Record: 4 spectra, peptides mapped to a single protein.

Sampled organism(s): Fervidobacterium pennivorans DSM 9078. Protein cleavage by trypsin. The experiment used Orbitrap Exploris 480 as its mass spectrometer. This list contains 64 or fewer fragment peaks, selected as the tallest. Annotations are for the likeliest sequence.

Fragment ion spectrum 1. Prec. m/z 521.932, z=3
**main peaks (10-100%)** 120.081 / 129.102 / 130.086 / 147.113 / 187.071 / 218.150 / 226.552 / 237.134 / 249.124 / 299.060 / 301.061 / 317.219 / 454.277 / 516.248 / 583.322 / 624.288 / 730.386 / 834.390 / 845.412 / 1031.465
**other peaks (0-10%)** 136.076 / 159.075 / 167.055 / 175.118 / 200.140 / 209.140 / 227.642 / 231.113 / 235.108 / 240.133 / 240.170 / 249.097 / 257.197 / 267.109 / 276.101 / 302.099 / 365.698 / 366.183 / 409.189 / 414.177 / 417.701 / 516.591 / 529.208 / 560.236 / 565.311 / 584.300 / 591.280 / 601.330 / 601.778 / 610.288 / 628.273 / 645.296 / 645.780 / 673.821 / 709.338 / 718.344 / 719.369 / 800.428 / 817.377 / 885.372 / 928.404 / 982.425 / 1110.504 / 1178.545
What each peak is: 147.113 [y1 +K] | 218.150 [y2 +A] | 317.219 [y3 +V] | 454.277 [y4 +H] | 227.642 [y4²⁺] | 583.322 [y5 +E] | 730.386 [y6 +F] | 365.698 [y6²⁺] | 845.412 [y7 +D] | 1031.465 [y9 +GE] | 516.248 [y9²⁺] | 1178.545 [y10 +F] | 718.344 [y12²⁺ +KE] | 257.197 [b2 +KK] | 129.102 [b2²⁺] | 719.369 [b6] | 834.390 [b7 +D] | 417.701 [b7²⁺] | 1110.504 [b9 +FE] | 624.288 [b10²⁺ +H] | 673.821 [b11²⁺ +V] | 709.338 [b12²⁺ +A] | 130.086 [y1-NH3] | 200.140 [y2-H2O] | 565.311 [y5-H2O] | 645.296 [y11-H2O²⁺] | 645.780 [y11-NH3²⁺] | 240.170 [b2-NH3] | 817.377 [b7-NH3] | 409.189 [b7-NH3²⁺] | 159.075 [internal-GE-CO] | 187.071 [internal-GE] | 209.140 [internal-HV-CO] | 237.134 [internal-HV] | 249.097 [internal-EH-H2O] | 267.109 [internal-EH] | 302.099 [internal-GED] | 414.177 [internal-FEH] | 120.081 [imm F]
Match: KKEFGEDFEHVAK, probability 99%

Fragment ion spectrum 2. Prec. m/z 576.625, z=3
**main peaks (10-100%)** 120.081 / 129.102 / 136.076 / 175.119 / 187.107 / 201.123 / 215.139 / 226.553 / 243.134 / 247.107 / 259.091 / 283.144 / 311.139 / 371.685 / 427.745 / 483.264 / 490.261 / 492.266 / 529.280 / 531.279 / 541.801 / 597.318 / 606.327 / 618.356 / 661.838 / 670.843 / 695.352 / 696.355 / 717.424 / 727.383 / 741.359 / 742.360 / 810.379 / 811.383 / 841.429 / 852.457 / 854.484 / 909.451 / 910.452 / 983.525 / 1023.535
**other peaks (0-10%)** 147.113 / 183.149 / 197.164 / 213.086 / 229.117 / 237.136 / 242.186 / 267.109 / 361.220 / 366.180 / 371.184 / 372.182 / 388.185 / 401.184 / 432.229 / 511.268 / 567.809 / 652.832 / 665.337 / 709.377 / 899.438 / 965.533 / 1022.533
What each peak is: 175.119 [y1 +R] | 361.220 [y3 +SV] | 490.261 [y4 +E] | 618.356 [y5 +K] | 717.424 [y6 +V] | 854.484 [y7 +H] | 427.745 [y7²⁺] | 983.525 [y8 +E] | 492.266 [y8²⁺] | 541.801 [y9²⁺ +V] | 606.327 [y10²⁺ +E] | 670.843 [y11²⁺ +E] | 727.383 [y12²⁺ +L] | 388.185 [b3 +(-17.03)-QYL] | 483.264 [y8-H2O²⁺] | 597.318 [y10-H2O²⁺] | 661.838 [y11-H2O²⁺] | 247.107 [a2] | 366.180 [internal-VEH] | 136.076 [imm Y]
Match: (-17.03)-QYLEEVEHVKESVR, probability 99%
Probable co-eluting peptide: KLVDMIFER [z=2] - 242.186 [b2] | 695.352 [y5] | 810.379 [y6] | 909.451 [y7] | 1022.533 [y8]

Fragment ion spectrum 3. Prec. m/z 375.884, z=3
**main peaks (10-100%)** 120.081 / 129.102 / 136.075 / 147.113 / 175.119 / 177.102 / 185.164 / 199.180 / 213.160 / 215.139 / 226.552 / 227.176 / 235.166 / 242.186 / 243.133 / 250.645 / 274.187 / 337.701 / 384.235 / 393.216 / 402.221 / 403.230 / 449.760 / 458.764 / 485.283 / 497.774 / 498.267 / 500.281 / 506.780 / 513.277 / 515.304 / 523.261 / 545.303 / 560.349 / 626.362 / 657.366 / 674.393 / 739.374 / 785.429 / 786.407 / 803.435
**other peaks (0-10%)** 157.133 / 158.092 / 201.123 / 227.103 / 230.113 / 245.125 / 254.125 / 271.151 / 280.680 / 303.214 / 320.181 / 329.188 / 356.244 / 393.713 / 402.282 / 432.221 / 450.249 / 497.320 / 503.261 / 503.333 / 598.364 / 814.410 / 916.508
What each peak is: 175.119 [y1 +R] | 274.187 [y2 +V] | 403.230 [y3 +E] | 500.281 [y4 +P] | 250.645 [y4²⁺] | 449.760 [y7²⁺ +RLE] | 506.780 [y8²⁺ +N] | 384.235 [b3 +INR] | 497.320 [b4 +L] | 626.362 [b5 +E] | 158.092 [y1-NH3] | 497.774 [y8-H2O²⁺] | 498.267 [y8-NH3²⁺] | 356.244 [a3] | 598.364 [a5] | 513.277 [internal-NRLE]
Match: INRLEPEVR, probability 99%

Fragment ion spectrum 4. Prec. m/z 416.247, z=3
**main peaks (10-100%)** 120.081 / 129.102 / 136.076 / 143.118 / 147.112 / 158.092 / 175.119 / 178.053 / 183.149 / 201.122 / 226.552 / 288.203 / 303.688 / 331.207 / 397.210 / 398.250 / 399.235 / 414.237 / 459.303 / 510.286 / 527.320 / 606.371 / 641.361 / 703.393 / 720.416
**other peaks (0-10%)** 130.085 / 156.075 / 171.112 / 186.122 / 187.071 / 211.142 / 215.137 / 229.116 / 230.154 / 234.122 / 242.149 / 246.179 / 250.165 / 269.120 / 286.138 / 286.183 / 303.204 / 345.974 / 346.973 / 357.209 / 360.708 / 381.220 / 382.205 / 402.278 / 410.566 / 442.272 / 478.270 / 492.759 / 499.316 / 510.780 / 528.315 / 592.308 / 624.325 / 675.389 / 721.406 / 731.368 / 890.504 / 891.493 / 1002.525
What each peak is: 147.112 [y1 +K] | 402.278 [y3 +VR] | 459.303 [y4 +G] | 230.154 [y4²⁺] | 606.371 [y5 +F] | 303.688 [y5²⁺] | 720.416 [y6 +N] | 360.708 [y6²⁺] | 890.504 [y8 +GI] | 510.286 [y9²⁺ +E] | 357.209 [b3 +KVE] | 414.237 [b4 +G] | 527.320 [b5 +I] | 641.361 [b6 +N] | 129.102 [y1-H2O] | 130.085 [y1-NH3] | 286.183 [y2-NH3] | 442.272 [y4-NH3] | 703.393 [y6-NH3] | 1002.525 [y9-NH3] | 211.142 [b2-NH3] | 397.210 [b4-NH3] | 624.325 [b6-NH3] | 410.566 [precursor-NH3³⁺] | 143.118 [internal-GI-CO] | 171.112 [internal-GI] | 187.071 [internal-EG] | 201.122 [internal-VE-CO] | 229.116 [internal-VE] | 286.138 [internal-VEG] | 120.081 [imm F]
Match: KVEGINFGVRK, probability 99%

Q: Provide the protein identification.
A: Protein translocase subunit SecA (secA, H9UDU6).

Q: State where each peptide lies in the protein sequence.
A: INRLEPEVR (26-34), KVEGINFGVRK (634-644), KKEFGEDFEHVAK (744-756), QYLEEVEHVKESVR (769-782).

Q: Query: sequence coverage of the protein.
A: Out of 869 residues, 47; that is 5%.